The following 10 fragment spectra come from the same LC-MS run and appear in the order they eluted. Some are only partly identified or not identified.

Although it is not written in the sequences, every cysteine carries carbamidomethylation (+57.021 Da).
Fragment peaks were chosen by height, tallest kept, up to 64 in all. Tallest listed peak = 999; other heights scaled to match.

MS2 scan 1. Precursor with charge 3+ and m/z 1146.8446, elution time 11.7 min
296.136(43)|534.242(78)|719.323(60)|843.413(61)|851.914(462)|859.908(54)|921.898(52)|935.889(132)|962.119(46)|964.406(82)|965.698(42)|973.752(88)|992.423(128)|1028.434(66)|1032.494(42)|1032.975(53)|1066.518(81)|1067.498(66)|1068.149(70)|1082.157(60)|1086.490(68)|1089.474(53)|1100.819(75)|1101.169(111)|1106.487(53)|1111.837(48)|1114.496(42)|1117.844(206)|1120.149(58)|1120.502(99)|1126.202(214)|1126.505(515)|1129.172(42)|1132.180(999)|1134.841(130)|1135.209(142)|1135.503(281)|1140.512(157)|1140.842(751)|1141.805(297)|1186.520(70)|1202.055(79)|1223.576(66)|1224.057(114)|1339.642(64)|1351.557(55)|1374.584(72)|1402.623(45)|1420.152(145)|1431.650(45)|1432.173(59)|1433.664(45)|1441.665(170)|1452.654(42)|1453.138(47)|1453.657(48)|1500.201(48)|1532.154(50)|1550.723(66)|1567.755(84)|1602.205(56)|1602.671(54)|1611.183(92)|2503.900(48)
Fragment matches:
851.914  y16++
296.136  b3
534.242  b5
719.323  b7
992.423  b10
1374.584  b14
935.889  b19++
964.406  b20++
1028.434  b21++
1186.520  b24++
843.413  y16-NH3++
Sequence: HGTTHGQTGDTSGHSQSGHGQSTQSGSSTTGRRR picked at isotope +3 (prob. 70%); HGTTHGQTGDTSGHSQSGHGQSTQ[+0.9840]SGSSTTGRRR picked at isotope +2 (prob. 15%)
The 1 Da shift has two readings: isotope or deamidation.

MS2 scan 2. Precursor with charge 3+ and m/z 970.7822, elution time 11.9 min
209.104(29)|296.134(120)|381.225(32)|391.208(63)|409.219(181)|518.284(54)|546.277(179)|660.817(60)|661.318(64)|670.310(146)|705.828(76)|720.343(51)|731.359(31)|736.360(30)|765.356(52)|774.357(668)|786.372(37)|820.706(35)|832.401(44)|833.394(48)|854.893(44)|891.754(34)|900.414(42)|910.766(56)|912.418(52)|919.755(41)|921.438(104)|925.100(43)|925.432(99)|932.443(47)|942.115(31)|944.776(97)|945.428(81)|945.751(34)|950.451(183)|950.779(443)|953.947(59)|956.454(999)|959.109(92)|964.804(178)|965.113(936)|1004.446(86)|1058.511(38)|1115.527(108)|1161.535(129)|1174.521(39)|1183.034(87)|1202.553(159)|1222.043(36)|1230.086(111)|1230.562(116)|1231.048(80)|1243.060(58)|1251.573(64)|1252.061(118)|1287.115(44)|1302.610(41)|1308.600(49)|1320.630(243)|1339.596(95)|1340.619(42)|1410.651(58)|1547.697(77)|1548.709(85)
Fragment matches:
736.360  y7
921.438  y9
1058.511  y10
1115.527  y11
1202.553  y12
1339.596  y13
670.310  y13++
1410.651  y14
705.828  y14++
1547.697  y15
774.357  y15++
953.947  y18++
1183.034  y23++
1251.573  y24++
925.100  y27+++
296.134  b3
409.219  b4
546.277  b5
731.359  b7
832.401  b8
1004.446  b10
786.372  b15++
854.893  b16++
765.356  y15-H2O++
945.428  y18-NH3++
1174.521  y23-NH3++
1243.060  y24-NH3++
391.208  b4-H2O
381.225  a4
518.284  a5
965.113  p-NH3+++
209.104  internal-HA
925.432  y27+++ isotope
1548.709  y15 isotope
Sequence: HGTIHGQTGDTTR[+0.9840]HAHSGHGQSTQTGSR (prob. 90%)
Theoretical neutral mass: 2909.3262 Da | Matched intensity: 53%

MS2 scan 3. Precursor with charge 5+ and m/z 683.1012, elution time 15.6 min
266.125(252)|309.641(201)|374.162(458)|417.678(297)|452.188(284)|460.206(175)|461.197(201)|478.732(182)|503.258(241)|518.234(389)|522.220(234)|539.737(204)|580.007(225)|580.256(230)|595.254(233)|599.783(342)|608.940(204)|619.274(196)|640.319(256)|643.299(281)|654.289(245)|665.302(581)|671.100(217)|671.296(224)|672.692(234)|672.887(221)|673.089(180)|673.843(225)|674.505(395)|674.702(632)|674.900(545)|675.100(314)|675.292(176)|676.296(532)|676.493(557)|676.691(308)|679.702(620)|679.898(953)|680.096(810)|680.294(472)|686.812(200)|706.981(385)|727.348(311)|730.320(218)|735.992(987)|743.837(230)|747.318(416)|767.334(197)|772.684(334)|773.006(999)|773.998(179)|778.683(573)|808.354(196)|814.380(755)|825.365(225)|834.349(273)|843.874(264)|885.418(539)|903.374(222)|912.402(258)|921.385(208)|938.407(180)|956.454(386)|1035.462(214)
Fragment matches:
503.258  y4
640.319  y5
727.348  y6
814.380  y7
885.418  y8
956.454  y9
478.732  y9++
599.783  y12++
643.299  y13++
686.812  y14++
743.837  y15++
808.354  y16++
843.874  y17++
912.402  y18++
654.289  y19+++
706.981  y21+++
735.992  y22+++
778.683  y23+++
266.125  b3
460.206  b5
309.641  b7++
747.318  b8
374.162  b8++
834.349  b9
417.678  b9++
921.385  b10
461.197  b10++
539.737  b11++
903.374  b10-H2O
452.188  b10-H2O++
595.254  b12-NH3++
679.702  p-NH3^5
679.898  p-NH3^5 isotope
680.096  p-NH3^5 2nd isotope
680.294  p-NH3^5 3rd isotope
Sequence: AGHGHSAESSR[+0.9840]QSGTHHAENSSGGQAASSHEQAR (prob. 90%)
Theoretical neutral mass: 3410.4717 Da | Matched intensity: 58%

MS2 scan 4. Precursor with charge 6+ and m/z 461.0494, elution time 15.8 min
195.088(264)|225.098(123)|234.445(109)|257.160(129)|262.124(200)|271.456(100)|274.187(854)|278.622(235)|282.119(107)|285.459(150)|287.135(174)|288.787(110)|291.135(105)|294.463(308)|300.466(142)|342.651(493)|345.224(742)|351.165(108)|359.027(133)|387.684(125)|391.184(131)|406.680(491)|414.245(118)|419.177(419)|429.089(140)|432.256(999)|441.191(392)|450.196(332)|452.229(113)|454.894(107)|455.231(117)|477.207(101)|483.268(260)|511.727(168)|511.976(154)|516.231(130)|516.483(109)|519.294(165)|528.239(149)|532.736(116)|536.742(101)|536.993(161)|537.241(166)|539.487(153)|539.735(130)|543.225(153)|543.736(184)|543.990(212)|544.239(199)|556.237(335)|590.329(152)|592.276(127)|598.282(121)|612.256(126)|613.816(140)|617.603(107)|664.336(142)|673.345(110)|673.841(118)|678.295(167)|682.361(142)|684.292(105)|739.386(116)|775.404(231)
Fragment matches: none made
Sequence: unidentified

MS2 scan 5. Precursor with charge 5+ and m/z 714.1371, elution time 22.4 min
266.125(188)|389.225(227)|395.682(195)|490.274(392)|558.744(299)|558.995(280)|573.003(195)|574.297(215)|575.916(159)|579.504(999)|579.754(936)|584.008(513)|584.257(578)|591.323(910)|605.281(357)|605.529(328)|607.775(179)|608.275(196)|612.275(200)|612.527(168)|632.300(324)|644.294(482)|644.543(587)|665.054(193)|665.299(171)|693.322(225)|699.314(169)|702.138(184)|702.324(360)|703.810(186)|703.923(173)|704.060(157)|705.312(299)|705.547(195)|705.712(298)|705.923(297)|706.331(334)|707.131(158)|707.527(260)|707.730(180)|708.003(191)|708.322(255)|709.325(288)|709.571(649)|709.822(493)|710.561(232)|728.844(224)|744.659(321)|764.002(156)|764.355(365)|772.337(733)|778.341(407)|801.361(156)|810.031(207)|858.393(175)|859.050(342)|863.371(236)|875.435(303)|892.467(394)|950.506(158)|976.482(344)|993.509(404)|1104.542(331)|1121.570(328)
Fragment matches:
266.125  b2
605.281  b5
395.682  b7++
863.371  b16++
575.916  b16+++
744.659  b21+++
778.341  b22+++
859.050  b24+++
644.294  b6-H2O
Sequence: HQTTHGQTGDTTEHGHPSHGQTIQ[+0.9840]TGSRTTGRR picked at isotope +1 (prob. 20%); HQTTHGQTGDTTEHGHPSHGQ[+0.9840]TIQTGSRTTGRR picked at isotope +1 (prob. 20%); HQTTHGQTGDTTEHGHPSHGQTIQTGSRTTGRR picked at isotope +2 (prob. 15%)
The 1 Da shift has two readings: isotope or deamidation.

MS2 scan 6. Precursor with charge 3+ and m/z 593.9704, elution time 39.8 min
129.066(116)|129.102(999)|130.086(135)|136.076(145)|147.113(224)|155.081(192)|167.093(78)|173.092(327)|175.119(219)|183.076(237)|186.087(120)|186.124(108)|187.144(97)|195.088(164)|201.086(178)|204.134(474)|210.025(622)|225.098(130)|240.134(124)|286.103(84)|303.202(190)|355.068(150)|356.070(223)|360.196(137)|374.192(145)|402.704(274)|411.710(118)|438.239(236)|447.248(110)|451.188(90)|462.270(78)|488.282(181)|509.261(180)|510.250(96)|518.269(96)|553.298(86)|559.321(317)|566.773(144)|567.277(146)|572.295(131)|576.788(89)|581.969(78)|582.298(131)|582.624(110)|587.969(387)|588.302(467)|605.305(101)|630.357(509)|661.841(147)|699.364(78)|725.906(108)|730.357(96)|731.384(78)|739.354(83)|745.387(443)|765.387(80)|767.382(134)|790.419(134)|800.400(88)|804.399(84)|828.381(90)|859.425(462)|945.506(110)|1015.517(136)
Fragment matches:
147.113  y1
204.134  y2
303.202  y3
488.282  y5
559.321  y6
630.357  y7
745.387  y8
859.425  y9
1015.517  y11
576.788  y12++
605.305  y13++
661.841  y14++
790.419  y16++
201.086  b2
765.387  b7
411.710  b8++
518.269  b10++
739.354  b15++
129.102  y1-H2O
130.086  y1-NH3
186.124  y2-H2O
183.076  b2-H2O
553.298  b5-H2O
374.192  b7-H2O++
804.399  b8-H2O
402.704  b8-H2O++
509.261  b10-H2O++
566.773  b11-H2O++
730.357  b15-H2O++
173.092  a2
587.969  p-H2O+++
588.302  p-NH3+++
129.066  internal-AG
167.093  internal-GH-CO
186.087  internal-GQ
195.088  internal-GH
567.277  b11-H2O++ isotope
Sequence: EAEKLGHGVNN[+0.9840]AAGQVGK (prob. 98%)
Theoretical neutral mass: 1778.8911 Da | Matched intensity: 68%

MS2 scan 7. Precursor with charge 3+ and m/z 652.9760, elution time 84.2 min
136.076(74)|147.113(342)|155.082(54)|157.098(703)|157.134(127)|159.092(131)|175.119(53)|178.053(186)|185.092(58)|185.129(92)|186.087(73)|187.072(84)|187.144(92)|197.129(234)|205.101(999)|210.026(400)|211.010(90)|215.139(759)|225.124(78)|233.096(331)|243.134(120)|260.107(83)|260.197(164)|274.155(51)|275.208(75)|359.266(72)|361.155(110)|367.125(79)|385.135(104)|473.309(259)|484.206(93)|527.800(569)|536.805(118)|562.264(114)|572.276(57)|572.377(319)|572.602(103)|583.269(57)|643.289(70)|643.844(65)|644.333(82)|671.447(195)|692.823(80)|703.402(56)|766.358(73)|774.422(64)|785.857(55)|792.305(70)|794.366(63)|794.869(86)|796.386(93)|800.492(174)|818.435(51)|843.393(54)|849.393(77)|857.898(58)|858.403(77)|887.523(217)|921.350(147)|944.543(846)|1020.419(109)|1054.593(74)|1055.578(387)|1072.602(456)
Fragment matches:
147.113  y1
275.208  y2
703.402  y6
818.435  y7
857.898  y15++
243.134  b2
849.393  y15-NH3++
225.124  b2-H2O
215.139  a2
858.403  y15++ isotope
Sequence: ELPSFVGEKVDEEGLKK plus an iron(III) ion in place of three protons (+52.911 Da), site not determined (prob. 40%)

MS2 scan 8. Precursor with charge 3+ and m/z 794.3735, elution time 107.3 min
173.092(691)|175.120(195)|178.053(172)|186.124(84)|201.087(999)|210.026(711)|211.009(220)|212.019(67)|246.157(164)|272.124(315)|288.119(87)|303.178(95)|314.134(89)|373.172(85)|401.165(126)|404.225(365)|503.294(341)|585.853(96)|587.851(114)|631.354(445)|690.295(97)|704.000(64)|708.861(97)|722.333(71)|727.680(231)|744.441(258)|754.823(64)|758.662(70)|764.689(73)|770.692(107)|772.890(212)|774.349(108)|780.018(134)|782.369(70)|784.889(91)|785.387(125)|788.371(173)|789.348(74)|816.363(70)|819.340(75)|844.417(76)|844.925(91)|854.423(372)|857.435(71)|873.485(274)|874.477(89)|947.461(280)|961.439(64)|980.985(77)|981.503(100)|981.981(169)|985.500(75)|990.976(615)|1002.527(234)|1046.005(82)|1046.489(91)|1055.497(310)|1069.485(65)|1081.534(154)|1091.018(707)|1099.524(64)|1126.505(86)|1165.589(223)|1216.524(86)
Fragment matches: none made
Sequence: unknown

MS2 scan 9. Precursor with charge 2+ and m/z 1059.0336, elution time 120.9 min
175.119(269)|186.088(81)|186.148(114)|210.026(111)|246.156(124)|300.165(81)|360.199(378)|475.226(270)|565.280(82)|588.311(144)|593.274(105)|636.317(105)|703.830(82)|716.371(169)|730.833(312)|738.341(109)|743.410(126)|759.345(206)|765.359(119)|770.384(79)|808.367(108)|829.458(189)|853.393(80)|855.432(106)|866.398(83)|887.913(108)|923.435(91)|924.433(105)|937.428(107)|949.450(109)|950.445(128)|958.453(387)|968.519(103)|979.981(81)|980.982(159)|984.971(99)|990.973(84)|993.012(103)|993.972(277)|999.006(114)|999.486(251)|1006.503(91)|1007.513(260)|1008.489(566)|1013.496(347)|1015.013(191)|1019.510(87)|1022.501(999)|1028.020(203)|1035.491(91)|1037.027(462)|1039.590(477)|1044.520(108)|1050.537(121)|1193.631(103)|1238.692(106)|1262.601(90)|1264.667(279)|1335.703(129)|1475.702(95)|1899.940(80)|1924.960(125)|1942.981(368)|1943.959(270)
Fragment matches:
175.119  y1
246.156  y2
360.199  y3
475.226  y4
588.311  y5
716.371  y6
829.458  y7
1039.590  y9
1238.692  y11
1335.703  y12-NH3
866.398  y15-NH3++
937.428  y17-NH3++
993.972  y18-NH3++
Sequence: IIAATIENAQPILQIDNAR + an iron(III) ion in place of three protons (+52.911 Da) (site open) (prob. 90%)

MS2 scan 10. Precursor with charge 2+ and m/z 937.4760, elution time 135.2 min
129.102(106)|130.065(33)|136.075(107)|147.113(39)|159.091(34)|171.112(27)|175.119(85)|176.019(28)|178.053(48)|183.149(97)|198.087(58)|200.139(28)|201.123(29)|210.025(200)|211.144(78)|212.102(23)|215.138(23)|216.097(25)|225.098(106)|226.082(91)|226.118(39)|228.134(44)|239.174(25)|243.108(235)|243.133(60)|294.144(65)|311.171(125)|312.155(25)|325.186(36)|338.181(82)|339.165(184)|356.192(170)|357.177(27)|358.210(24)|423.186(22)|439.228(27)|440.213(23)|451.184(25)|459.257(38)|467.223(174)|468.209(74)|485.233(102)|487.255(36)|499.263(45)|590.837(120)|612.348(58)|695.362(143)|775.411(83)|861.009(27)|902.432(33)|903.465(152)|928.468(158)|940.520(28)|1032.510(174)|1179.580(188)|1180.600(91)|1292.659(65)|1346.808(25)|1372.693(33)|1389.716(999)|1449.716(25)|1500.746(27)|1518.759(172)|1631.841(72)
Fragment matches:
175.119  y1
499.263  y4
612.348  y5
775.411  y6
903.465  y7
1032.510  y8
1179.580  y9
1292.659  y10
1389.716  y11
1518.759  y12
1631.841  y13
243.108  b2
356.192  b3
485.233  b4
695.362  b6
1372.693  y11-NH3
1500.746  y12-H2O
225.098  b2-H2O
226.082  b2-NH3
338.181  b3-H2O
339.165  b3-NH3
467.223  b4-H2O
468.209  b4-NH3
928.468  p-H2O++
183.149  internal-PL-CO
200.139  internal-NL-CO
211.144  internal-PL
215.138  internal-LE-CO
228.134  internal-NL
243.133  internal-LE
357.177  internal-NLE
358.210  internal-PLF
487.255  internal-EPLF
136.075  immonium Y
Sequence: QNLEPLFEQYINN[-17.0265]LR (prob. 35%); QNLEPLFEQYIN[-17.0265]NLR (prob. 35%)
These differ only in where the modification sits.

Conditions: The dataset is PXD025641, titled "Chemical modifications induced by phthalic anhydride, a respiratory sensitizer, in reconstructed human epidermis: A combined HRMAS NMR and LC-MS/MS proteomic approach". Sample source (organism): Homo sapiens. The study examines how the respiratory sensitizer phthalic anhydride chemically modifies proteins in a reconstructed human epidermis model. Epidermis samples topically exposed to 13C-labelled phthalic anhydride were analysed by shotgun proteomics to find haptenated residues, alongside a control sample. Sample details: material: reconstructed human epidermis. The digestion used trypsin. Spectra from Q Exactive HF.